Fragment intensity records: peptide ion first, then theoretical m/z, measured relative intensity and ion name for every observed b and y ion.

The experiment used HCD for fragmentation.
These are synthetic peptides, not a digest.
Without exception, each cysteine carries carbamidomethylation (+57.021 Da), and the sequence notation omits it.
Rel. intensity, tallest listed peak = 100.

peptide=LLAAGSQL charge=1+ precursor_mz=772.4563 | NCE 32
227.175, 79 <b2>; 260.160, 57 <y2>; 298.213, 100 <b3>; 347.193, 20 <y3>; 369.250, 22 <b4>; 404.214, 14 <y4>; 426.271, 17 <b5>; 475.251, 32 <y5>; 513.303, 14 <b6>; 546.288, 29 <y6>;
641.362, 16 <b7>; 659.372, 8 <y7>

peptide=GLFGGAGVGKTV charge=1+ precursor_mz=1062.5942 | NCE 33
171.113, 8 <b2>; 219.134, 21 <y2>; 318.181, 9 <b3>; 347.229, 41 <y3>; 375.203, 18 <b4>; 404.250, 100 <y4>; 432.224, 20 <b5>; 503.261, 21 <b6>; 560.283, 46 <b7>; 560.340, 55 <y6>;
659.351, 41 <b8>; 688.399, 46 <y8>; 716.373, 13 <b9>; 745.420, 58 <y9>; 844.468, 23 <b10>; 892.489, 50 <y10>; 945.515, 90 <b11>; 1005.573, 7 <y11>

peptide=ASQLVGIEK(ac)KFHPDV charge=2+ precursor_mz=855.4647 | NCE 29
287.135, 49 <b3>; 330.166, 48 <y3>; 400.219, 52 <b4>; 467.225, 5 <y4>; 499.287, 19 <b5>; 556.309, 5 <b6>; 606.325, 7 <y10++>; 655.859, 14 <y11++>; 669.393, 5 <b7>; 690.885, 17 <b12++>;
712.401, 16 <y12++>; 776.430, 5 <y13++>; 796.925, 6 <b14++>; 912.494, 7 <y7>; 1041.536, 31 <y8>; 1154.620, 17 <y9>; 1211.642, 100 <y10>; 1243.704, 5 <b11>; 1310.710, 45 <y11>; 1380.763, 24 <b12>;
1423.794, 6 <y12>

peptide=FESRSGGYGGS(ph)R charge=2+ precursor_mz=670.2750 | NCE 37
175.119, 69 <y1>; 277.118, 100 <b2>; 520.251, 41 <b4>; 607.283, 21 <b5>; 664.305, 17 <b6>; 721.326, 27 <b7>; 884.390, 71 <b8>; 941.411, 84 <b9>; 998.433, 18 <b10>